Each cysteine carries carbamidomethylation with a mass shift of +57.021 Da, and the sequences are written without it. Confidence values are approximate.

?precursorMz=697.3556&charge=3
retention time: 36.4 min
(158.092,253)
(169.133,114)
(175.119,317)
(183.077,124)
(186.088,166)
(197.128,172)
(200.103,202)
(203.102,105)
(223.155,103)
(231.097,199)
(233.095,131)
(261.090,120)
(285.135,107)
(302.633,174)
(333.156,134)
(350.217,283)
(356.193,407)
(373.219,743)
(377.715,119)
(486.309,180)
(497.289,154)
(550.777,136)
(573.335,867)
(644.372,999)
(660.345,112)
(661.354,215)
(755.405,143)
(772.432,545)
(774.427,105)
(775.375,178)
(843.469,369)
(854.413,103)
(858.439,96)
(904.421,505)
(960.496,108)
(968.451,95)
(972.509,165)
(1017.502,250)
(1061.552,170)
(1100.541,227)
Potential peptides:
- LVHFYDELTEAQASIPTR - 99%
Modified residues: none
Calculated monoisotopic mass: 2089.0480 Da
Mass error: -1.5 ppm
Share of listed intensity explained: 78%
Cleavages seen: 14 of 17
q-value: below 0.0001
Source protein: Tegumental antigen (EmuJ_001001800, A0A068YBZ5)
Location: 10-27
Precursor neutral mass: 2089.045 Da
Labelled peaks:
(158.092,253) "y1-NH3+"
(169.133,114) "unassigned"
(175.119,317) "y1+"
(183.077,124) "unassigned"
(186.088,166) "unassigned"
(197.128,172) "unassigned"
(200.103,202) "AQ internal"
(203.102,105) "TE-CO internal"
(223.155,103) "unassigned"
(231.097,199) "TE internal"
(233.095,131) "unassigned"
(261.090,120) "unassigned"
(285.135,107) "HF internal"
(302.633,174) "unassigned"
(333.156,134) "unassigned"
(350.217,283) "b3+"
(356.193,407) "y3-NH3+"
(373.219,743) "y3+"
(377.715,119) "y7-H2O++"
(486.309,180) "y4+"
(497.289,154) "b4+"
(550.777,136) "b9-H2O++"
(573.335,867) "y5+"
(644.372,999) "y6+"
(660.345,112) "b5+"
(661.354,215) "unassigned"
(755.405,143) "y7-NH3+"
(772.432,545) "y7+"
(774.427,105) "unassigned"
(775.375,178) "b6+"
(843.469,369) "y8+"
(854.413,103) "unassigned"
(858.439,96) "unassigned"
(904.421,505) "b7+"
(960.496,108) "unassigned"
(968.451,95) "unassigned"
(972.509,165) "y9+"
(1017.502,250) "b8+"
(1061.552,170) "unassigned"
(1100.541,227) "b9-H2O+"

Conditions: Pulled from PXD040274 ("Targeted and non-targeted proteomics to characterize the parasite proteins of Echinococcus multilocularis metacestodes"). The sample under study is from Echinococcus multilocularis. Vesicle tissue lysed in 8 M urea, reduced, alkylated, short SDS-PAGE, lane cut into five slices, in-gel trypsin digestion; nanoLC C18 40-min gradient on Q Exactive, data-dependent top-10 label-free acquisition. Sample details: material: metacestode vesicle tissue; method: nanoLC C18, Q Exactive, data-dependent label-free. Digested with trypsin. Fragmentation type: HCD.